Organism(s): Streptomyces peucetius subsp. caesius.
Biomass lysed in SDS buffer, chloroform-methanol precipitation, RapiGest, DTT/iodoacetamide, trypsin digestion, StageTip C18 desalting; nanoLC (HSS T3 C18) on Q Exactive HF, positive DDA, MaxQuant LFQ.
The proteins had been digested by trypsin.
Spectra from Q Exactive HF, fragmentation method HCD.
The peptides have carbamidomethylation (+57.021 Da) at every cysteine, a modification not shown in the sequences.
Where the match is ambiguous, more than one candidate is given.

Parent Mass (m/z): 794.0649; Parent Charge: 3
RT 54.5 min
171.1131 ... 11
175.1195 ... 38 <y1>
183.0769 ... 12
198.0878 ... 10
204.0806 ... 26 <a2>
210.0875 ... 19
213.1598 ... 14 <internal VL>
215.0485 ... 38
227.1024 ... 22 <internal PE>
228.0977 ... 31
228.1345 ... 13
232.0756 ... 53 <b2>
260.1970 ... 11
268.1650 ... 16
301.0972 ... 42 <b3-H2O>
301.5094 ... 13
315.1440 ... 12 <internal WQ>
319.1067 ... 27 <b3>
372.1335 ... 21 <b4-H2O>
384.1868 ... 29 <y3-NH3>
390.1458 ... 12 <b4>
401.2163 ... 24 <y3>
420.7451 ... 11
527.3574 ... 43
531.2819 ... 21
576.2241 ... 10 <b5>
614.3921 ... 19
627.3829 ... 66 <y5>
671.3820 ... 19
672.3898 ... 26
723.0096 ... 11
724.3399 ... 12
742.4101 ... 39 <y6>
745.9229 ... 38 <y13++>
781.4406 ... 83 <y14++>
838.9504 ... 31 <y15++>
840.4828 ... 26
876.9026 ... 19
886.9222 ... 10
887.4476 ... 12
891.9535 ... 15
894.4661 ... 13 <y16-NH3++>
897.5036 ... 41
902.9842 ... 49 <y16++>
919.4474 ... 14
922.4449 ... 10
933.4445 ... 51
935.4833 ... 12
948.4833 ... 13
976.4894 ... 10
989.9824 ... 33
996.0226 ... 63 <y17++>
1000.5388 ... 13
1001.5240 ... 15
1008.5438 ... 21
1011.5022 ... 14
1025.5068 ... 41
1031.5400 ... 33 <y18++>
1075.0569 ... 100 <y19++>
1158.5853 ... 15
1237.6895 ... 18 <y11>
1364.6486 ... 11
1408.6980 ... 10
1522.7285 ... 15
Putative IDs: {"ACSAWQDAPRPVLADDLLPER": "99%"}
PTMs: only the fixed ones
Calculated mass: 2379.1641 Da
Precursor error: +3.7 ppm
Share of listed intensity explained: 53%
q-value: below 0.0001
Protein match: Helix-turn-helix domain-containing protein (OGH68_10875, A0ABY6I4N4)
Protein positions: 279-299
Protein's organism: Streptomyces peucetius
Precursor neutral mass: 2379.173 Da
Order taken from the database: A1-C2, P9-R10, P11-D15, P19-E20